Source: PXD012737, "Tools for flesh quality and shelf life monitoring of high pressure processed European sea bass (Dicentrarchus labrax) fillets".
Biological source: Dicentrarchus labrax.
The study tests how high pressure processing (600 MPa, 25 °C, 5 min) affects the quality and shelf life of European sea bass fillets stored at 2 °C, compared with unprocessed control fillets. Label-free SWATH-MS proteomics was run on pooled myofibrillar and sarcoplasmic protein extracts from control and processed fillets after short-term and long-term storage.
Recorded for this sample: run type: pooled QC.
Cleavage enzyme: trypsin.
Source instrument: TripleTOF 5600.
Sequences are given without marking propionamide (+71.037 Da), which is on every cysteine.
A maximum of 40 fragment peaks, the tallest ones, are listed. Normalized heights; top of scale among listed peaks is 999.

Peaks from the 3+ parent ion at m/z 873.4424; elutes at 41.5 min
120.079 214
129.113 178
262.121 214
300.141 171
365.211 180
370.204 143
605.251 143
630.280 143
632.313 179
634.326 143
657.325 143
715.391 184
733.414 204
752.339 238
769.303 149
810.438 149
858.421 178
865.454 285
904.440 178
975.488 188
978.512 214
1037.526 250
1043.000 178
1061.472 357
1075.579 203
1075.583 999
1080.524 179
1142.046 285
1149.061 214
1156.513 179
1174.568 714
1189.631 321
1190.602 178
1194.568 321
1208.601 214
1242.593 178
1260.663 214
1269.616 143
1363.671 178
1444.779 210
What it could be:
- DTSKGSLEDQIIAANPLLEAYGNAK 0.90
Mods: none
Elemental formula: C113H184N30O41
Cleavages seen: 7 of 24
Observed mass: 2617.305 Da
Residues the ladder does not order: D1-Q10, I12-A13, L18-K25
Interpreted peaks:
  1174.57 b11
  1061.47 b10
  1189.63 y11
  865.45 y8
  978.51 y9
  1260.66 y12
  1444.78 y14
  1075.58 y10
  1269.62 b12-H2O